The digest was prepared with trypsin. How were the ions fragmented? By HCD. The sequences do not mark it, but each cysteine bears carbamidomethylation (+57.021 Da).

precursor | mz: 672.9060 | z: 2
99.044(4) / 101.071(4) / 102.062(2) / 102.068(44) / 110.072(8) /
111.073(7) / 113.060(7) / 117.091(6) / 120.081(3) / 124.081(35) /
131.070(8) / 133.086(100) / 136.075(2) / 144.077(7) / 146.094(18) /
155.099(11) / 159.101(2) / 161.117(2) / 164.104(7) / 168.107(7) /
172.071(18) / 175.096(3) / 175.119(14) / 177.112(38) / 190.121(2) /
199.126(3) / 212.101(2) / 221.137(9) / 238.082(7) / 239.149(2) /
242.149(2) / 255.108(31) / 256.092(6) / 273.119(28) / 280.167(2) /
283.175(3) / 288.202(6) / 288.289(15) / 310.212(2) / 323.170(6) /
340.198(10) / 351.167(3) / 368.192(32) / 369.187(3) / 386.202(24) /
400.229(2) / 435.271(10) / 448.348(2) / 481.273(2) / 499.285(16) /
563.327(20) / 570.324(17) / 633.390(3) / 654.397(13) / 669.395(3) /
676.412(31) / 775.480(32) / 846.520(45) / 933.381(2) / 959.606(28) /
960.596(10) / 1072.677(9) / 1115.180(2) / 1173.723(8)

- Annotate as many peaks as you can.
    175.12 y1
  288.20 y2
  435.27 y3
  563.33 y4
  676.41 y5
  775.48 y6
  846.52 y7
  959.61 y8
  1072.68 y9
  1173.72 y10
  172.07 b1
  273.12 b2
  386.20 b3
  499.29 b4
  570.32 b5
  669.40 b6
  255.11 b2-H2O
  256.09 b2-NH3
  368.19 b3-H2O
  481.27 b4-H2O
  144.08 a1
  242.15 int. LQ
  101.07 Q immonium
  120.08 F immonium

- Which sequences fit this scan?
  (+43.01)-QTLLAVLQFLR (confidence 0.99)

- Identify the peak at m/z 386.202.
  Peak m/z 386.202 -> b3: the first 3 residues (QTL), charge 1+.